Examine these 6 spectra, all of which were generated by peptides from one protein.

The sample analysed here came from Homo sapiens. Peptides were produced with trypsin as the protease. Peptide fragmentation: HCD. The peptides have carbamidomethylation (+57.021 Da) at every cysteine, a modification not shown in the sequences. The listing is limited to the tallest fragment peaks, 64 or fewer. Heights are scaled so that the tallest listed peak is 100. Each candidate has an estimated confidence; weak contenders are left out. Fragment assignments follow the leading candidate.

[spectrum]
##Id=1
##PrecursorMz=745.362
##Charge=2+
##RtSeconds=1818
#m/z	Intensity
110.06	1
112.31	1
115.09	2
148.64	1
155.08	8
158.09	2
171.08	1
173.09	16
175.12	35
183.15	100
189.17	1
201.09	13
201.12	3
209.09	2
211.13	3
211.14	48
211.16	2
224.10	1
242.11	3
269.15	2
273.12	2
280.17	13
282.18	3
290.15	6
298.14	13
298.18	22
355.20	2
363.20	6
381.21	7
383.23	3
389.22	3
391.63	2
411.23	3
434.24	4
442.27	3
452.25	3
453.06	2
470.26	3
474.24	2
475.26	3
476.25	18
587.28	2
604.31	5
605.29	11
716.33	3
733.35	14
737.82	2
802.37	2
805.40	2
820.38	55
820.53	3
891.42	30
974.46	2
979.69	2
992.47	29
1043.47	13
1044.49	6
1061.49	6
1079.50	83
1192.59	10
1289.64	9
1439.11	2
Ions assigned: y1 = 175.12, y2 = 290.15, y3 = 389.22, y4 = 476.25, y5 = 605.29, y6 = 733.35, y7 = 820.38, y8 = 891.42, y9 = 992.47, y10 = 1079.50, y11 = 1192.59, y12 = 1289.64, b2 = 201.09, b3 = 298.14, b4 = 411.23, y1-NH3 = 158.09, y2-NH3 = 273.12, y5-H2O = 587.28, y6-NH3 = 716.33, y7-H2O = 802.37, y9-H2O = 974.46, y10-H2O = 1061.49, a2 = 173.09, a4 = 383.23, PL-CO internal = 183.15, LS internal = 201.12, PL internal = 211.14, PLS-H2O internal = 280.17, PLS internal = 298.18, PLSTA internal = 470.26
Assignment: AEPLSTASQESVN(deam)R, confident

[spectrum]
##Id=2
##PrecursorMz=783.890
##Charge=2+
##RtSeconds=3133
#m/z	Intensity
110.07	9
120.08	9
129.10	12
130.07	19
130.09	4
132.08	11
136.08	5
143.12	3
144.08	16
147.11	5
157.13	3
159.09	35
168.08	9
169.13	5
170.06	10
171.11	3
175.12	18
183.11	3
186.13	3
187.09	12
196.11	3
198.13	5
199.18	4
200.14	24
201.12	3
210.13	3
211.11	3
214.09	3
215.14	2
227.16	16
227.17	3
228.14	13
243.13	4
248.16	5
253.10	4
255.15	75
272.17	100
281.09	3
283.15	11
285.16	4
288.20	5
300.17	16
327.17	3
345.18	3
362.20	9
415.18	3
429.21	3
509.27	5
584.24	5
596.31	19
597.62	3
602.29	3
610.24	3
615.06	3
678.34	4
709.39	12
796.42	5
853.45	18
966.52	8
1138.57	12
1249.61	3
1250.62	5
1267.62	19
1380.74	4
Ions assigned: y1 = 147.11, y2 = 248.16, y3 = 362.20, y4 = 509.27, y5 = 596.31, y6 = 709.39, y7 = 796.42, y8 = 853.45, y9 = 966.52, y11 = 1138.57, y12 = 1267.62, b2 = 300.17, b3 = 429.21, y1-H2O = 129.10, y1-NH3 = 130.09, y3-NH3 = 345.18, y12-H2O = 1249.61, a2 = 272.17, LG-CO internal = 143.12, LG internal = 171.11, SL-H2O internal = 183.11, SL internal = 201.12, LE-CO internal = 215.14, LE internal = 243.13, LEGD internal = 415.18, F immonium = 120.08, W immonium = 159.09, y12-H2O isotope = 1250.62
Assignment: WLEGDLGSLSFNTK, fairly confident

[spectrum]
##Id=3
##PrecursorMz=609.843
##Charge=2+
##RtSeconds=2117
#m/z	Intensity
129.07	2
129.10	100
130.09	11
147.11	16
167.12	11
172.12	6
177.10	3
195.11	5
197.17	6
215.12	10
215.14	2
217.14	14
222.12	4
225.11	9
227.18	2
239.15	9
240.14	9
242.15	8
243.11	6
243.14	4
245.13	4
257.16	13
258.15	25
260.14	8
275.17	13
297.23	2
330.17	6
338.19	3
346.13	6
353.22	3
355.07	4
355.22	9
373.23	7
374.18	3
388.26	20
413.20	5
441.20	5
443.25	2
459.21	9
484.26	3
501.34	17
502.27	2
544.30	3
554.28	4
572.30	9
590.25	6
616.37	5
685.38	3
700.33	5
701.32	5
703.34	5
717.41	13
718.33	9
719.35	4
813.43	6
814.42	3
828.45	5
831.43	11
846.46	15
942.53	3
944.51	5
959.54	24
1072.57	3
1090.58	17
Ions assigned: y1 = 147.11, y2 = 275.17, y3 = 388.26, y4 = 501.34, y5 = 616.37, y6 = 717.41, y7 = 846.46, y8 = 959.54, y9 = 1090.58, b2 = 260.14, b3 = 373.23, b4 = 502.27, b7 = 831.43, b8 = 944.51, b9 = 1072.57, y1-H2O = 129.10, y1-NH3 = 130.09, y2-H2O = 257.16, y2-NH3 = 258.15, y7-H2O = 828.45, b3-H2O = 355.22, b4-H2O = 484.26, b6-H2O = 700.33, b6-NH3 = 701.32, b7-H2O = 813.43, IE-CO internal = 215.14, MI-CO internal = 217.14, IL internal = 227.18, LQ internal = 242.15, IE internal = 243.14, MI internal = 245.13, TDI internal = 330.17, ETD internal = 346.13, MIE internal = 374.18, TDIL internal = 443.25, IETD internal = 459.21
Assignment: KMIETDILQK, confident

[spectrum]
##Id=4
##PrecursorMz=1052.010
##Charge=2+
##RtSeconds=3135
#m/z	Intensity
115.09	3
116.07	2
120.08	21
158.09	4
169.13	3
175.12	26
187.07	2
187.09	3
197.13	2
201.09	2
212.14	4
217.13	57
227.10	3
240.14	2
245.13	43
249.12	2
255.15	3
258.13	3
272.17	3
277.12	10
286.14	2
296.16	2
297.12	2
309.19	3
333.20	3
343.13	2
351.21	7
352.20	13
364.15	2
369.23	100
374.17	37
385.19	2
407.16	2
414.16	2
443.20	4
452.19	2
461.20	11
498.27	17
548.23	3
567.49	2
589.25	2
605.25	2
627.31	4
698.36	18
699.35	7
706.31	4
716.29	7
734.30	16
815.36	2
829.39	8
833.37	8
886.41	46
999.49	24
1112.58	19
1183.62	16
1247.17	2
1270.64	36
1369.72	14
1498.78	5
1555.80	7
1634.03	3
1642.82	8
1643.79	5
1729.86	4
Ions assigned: y1 = 175.12, y2 = 272.17, y3 = 369.23, y4 = 498.27, y5 = 627.31, y6 = 698.36, y7 = 829.39, y8 = 886.41, y9 = 999.49, y10 = 1112.58, y11 = 1183.62, y12 = 1270.64, y13 = 1369.72, y14 = 1498.78, y15 = 1555.80, y16 = 1642.82, y17 = 1729.86, b2 = 245.13, b3 = 374.17, b4 = 461.20, b5 = 548.23, b6 = 605.25, b7 = 734.30, b8 = 833.37, y1-NH3 = 158.09, y2-NH3 = 255.15, y3-H2O = 351.21, y3-NH3 = 352.20, b4-H2O = 443.20, b7-H2O = 716.29, b8-H2O = 815.36, a2 = 217.13, a7 = 706.31, GE internal = 187.07, AE internal = 201.09, EP internal = 227.10, FE-CO internal = 249.12, FE internal = 277.12, GEV internal = 286.14, F immonium = 120.08
Assignment: PFESSGEVSALLGMAEEPPR, confident

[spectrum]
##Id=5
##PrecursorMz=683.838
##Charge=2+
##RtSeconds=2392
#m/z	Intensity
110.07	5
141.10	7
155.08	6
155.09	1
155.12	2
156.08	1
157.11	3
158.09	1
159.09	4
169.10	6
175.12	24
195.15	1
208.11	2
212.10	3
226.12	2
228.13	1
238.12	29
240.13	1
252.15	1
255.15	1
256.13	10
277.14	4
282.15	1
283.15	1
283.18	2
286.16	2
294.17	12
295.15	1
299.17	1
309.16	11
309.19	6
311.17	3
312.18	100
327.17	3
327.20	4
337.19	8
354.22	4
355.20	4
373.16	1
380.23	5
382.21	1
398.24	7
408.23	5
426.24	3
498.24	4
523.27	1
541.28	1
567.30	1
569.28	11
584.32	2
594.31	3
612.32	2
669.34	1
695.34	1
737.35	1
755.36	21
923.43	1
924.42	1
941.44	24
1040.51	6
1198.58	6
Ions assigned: y1 = 175.12, y2 = 312.18, y4 = 498.24, y5 = 569.28, y6 = 755.36, y7 = 941.44, y8 = 1040.51, y10 = 1198.58, b2 = 169.10, b3 = 226.12, b4 = 327.17, b5 = 426.24, b6 = 612.32, y1-H2O = 157.11, y1-NH3 = 158.09, y2-H2O = 294.17, y2-NH3 = 295.15, y6-H2O = 737.35, y7-H2O = 923.43, y7-NH3 = 924.42, b3-H2O = 208.11, b4-H2O = 309.16, b5-H2O = 408.23, b6-H2O = 594.31, a2 = 141.10, a4 = 299.17, a5 = 398.24, a6 = 584.32, PG internal = 155.08, PGT-H2O internal = 238.12, PGT internal = 256.13, VW internal = 286.16, PGTV internal = 355.20, WW internal = 373.16, PGTVW internal = 541.28, H immonium = 110.07, W immonium = 159.09
Assignment: APGTVWWAADHR, confident

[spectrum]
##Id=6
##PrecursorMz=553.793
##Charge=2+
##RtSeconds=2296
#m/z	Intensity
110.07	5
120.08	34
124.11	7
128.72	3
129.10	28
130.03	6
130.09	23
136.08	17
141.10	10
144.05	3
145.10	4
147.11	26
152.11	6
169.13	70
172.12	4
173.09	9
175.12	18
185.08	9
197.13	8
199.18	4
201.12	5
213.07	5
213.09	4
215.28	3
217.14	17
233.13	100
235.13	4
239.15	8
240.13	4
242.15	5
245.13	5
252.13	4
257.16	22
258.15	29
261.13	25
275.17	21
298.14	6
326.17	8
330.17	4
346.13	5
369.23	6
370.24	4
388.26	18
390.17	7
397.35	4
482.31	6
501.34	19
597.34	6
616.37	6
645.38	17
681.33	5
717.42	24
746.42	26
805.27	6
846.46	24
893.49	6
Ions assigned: y1 = 147.11, y2 = 275.17, y3 = 388.26, y4 = 501.34, y5 = 616.37, y6 = 717.42, y7 = 846.46, b2 = 261.13, b3 = 390.17, y1-H2O = 129.10, y1-NH3 = 130.09, y2-H2O = 257.16, y2-NH3 = 258.15, b2-CH4SO = 197.13, b3-CH4SO = 326.17, a2 = 233.13, LQ internal = 242.15, TDI internal = 330.17, ETD internal = 346.13
Assignment: M(ox)IETDILQK, confident

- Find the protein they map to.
  Dynein axonemal assembly factor 8 (DNAAF8, Q8IYS4).

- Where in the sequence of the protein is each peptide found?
  PFESSGEVSALLGMAEEPPR (126-145), WLEGDLGSLSFNTK (146-159), AEPLSTASQESVNR (183-196), KMIETDILQK (205-214), MIETDILQK (206-214), APGTVWWAADHR (286-297).

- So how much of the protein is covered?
  13% coverage, from 70 of 520 residues.